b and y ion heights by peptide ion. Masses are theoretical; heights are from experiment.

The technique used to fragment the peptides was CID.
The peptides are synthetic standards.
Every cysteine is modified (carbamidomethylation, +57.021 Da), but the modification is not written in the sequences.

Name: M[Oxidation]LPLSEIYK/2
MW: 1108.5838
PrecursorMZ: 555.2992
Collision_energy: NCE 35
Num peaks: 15
261.13 18 b2
276.66 1 y4^2
310.18 1 y2
358.18 1 b3
423.26 1 y3
425.24 8 y7^2
471.26 1 b4
481.78 1 y8^2
639.33 3 y5
687.34 1 b6
752.42 1 y6
800.42 1 b7
849.47 100 y7
962.56 1 y8
963.49 2 b8

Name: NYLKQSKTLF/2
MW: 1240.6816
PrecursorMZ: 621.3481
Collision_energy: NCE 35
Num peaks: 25
278.11 55 b2
279.17 25 y2
298.18 1 y5^2
324.18 1 b5^2
362.21 6 y6^2
380.22 6 y3
391.20 99 b3
426.25 6 y7^2
431.74 6 b7^2
482.27 36 b8^2
482.79 39 y8^2
508.31 22 y4
519.29 7 b4
538.81 100 b9^2
564.33 26 y9^2
595.34 37 y5
647.35 26 b5
723.40 42 y6
734.38 27 b6
851.50 90 y7
862.48 62 b7
963.53 20 b8
964.58 72 y8
1076.61 5 b9
1127.65 1 y9

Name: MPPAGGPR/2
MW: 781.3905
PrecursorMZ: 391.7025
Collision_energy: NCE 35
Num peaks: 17
175.12 1 y1
193.61 1 y4^2
229.10 20 b2
229.13 20 y5^2
272.17 1 y2
277.66 37 y6^2
326.15 54 b3
326.18 54 y7^2
329.19 1 y3
386.21 5 y4
397.19 1 b4
454.21 1 b5
457.25 4 y5
511.23 1 b6
554.30 100 y6
608.29 1 b7
651.36 23 y7

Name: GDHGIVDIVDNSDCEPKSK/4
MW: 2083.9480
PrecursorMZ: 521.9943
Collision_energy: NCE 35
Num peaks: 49
147.11 1 y1
173.06 1 b2
184.07 1 b4^2
230.15 1 y4^2
234.14 1 y2
250.13 1 y6^3
288.47 1 y7^3
290.15 3 b6^2
310.11 1 b3
347.66 5 b7^2
355.49 1 y9^3
362.24 1 y3
367.14 1 b4
374.69 2 y6^2
393.84 7 y10^3
404.20 53 b8^2
426.86 39 y11^3
432.20 6 y7^2
453.74 36 b9^2
459.29 3 y4
464.55 19 y12^3
475.72 11 y8^2
480.22 4 b5
502.90 14 y13^3
511.25 15 b10^2
532.74 23 y9^2
568.27 3 b11^2
579.29 9 b6
588.34 1 y5
590.25 100 y10^2
611.79 4 b12^2
638.31 1 y17^3
639.79 87 y11^2
669.30 3 b13^2
676.65 3 y18^3
694.32 13 b7
696.33 10 y12^2
748.37 2 y6
749.32 1 b14^2
753.84 12 y13^2
803.37 1 y14^2
807.40 29 b8
862.37 1 b16^2
863.39 1 y7
888.43 1 y16^2
906.47 2 b9
950.42 1 y8
1021.49 1 b10
1064.47 1 y9

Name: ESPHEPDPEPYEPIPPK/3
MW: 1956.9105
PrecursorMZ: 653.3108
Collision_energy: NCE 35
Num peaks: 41
217.08 1 b2
226.10 2 b4^2
227.65 2 y4^2
244.17 3 y2
276.18 3 y5^2
314.13 1 b3
339.15 5 b6^2
341.22 15 y3
396.66 3 b7^2
422.23 2 y7^2
445.19 2 b8^2
451.19 3 b4
454.30 3 y4
470.76 100 y8^2
509.71 39 b9^2
535.28 3 y9^2
551.36 14 y5
558.24 3 b10^2
580.24 7 b5
583.81 72 y10^2
639.77 8 b11^2
641.32 21 y11^2
677.29 2 b6
680.40 6 y6
689.85 5 y12^2
704.29 5 b12^2
752.82 1 b13^2
792.32 34 b7
809.36 15 b14^2
822.90 4 y14^2
843.46 10 y7
857.88 5 b15^2
871.43 11 y15^2
889.37 3 b8
906.41 3 b16^2
914.94 3 y16^2
940.51 83 y8
1018.41 31 b9
1069.56 1 y9
1166.61 4 y10
1278.53 1 b11